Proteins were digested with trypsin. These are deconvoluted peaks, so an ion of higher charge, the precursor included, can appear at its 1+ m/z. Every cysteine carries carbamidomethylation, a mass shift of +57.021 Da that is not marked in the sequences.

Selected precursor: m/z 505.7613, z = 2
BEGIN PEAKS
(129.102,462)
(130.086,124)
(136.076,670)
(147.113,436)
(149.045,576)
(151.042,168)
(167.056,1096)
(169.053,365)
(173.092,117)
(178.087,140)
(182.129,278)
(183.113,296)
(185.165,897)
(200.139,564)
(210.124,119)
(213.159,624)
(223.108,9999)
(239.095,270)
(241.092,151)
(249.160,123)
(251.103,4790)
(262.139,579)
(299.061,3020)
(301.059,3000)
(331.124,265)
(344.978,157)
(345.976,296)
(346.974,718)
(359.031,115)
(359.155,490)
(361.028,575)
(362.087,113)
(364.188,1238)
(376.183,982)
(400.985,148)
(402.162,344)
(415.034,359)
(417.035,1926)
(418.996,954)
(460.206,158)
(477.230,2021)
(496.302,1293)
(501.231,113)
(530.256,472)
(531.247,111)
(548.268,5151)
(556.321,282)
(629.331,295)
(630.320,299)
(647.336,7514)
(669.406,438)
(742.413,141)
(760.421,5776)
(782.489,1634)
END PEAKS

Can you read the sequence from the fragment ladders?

The precursor's neutral mass is 1009.508 Da, given m/z 505.7613 and charge 2+.

From the C-terminus, the y series, with water plus one proton (19.018) as its origin:
y1 147.113: +128.095 = K
y2 262.139: +115.026 = D
y3 376.183: +114.044 = N
y4 477.230: +101.047 = T
y5 548.268: +71.038 = A
y6 647.336: +99.068 = V
y7 760.421: +113.085 = L/I
Step from the last y ion to MH+: 250.09 = a gap (could be S + Y, in either order)

b series (read from the N-terminus; start 1.007, a proton):
b2 251.103: +250.096 = a gap (could be S + Y, in either order)
b3 364.188: +113.085 = L/I

These singly charged ions give only part of the sequence: (250.096 Da)LVATNDK. L stands for leucine or isoleucine, which have the same mass.

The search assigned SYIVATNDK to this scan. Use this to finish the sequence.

- SY: calculated 250.095, observed 250.096
The whole peptide comes to 1009.508 Da, against 1009.508 measured.

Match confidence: 0.99
What each peak is: 129.102 [y1-H2O] | 130.086 [y1-NH3] | 136.076 [imm(Y)] | 147.113 [y1] | 173.092 [internal AT] | 185.165 [internal IV-CO] | 213.159 [internal IV] | 223.108 [a2] | 251.103 [b2] | 262.139 [y2] | 331.124 [internal TND] | 359.155 [y3-NH3] | 364.188 [b3] | 376.183 [y3] | 402.162 [internal ATND] | 460.206 [y4-NH3] | 477.230 [y4] | 530.256 [y5-H2O] | 531.247 [y5-NH3] | 548.268 [y5] | 629.331 [y6-H2O] | 647.336 [y6] | 742.413 [y7-H2O] | 760.421 [y7]